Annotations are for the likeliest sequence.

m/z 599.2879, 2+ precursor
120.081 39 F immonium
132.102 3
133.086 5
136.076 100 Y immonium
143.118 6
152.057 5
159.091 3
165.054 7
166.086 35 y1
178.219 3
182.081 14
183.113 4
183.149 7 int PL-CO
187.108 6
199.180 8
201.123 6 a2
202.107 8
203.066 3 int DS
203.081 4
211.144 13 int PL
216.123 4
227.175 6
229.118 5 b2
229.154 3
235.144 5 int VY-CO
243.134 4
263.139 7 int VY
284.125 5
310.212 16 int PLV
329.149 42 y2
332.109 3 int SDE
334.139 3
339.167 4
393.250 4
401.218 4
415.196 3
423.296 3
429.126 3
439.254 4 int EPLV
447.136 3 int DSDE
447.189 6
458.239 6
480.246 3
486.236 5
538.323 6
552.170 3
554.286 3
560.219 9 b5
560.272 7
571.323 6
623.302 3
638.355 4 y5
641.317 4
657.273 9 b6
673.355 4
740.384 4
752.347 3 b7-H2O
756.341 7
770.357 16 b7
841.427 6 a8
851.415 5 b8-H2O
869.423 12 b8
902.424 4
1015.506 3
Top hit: LDSDEPLVYF
Match confidence: confident
PTMs: none | Elemental formula: C56H80N10O19 | Error: +0.9 ppm | Matched intensity: 64% | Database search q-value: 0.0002 | Neutral mass: 1196.561 Da

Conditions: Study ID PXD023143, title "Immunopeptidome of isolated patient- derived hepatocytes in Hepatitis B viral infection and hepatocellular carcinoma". The sample comes from Homo sapiens. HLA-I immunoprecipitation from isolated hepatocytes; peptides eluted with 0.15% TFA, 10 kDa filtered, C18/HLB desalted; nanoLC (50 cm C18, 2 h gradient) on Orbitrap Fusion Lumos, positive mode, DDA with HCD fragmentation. Conditions of this sample: extract: HLA-I bound peptides (immunoprecipitation). Enzyme: none (no digestion step). Data were collected with HCD fragmentation on Orbitrap Fusion Lumos.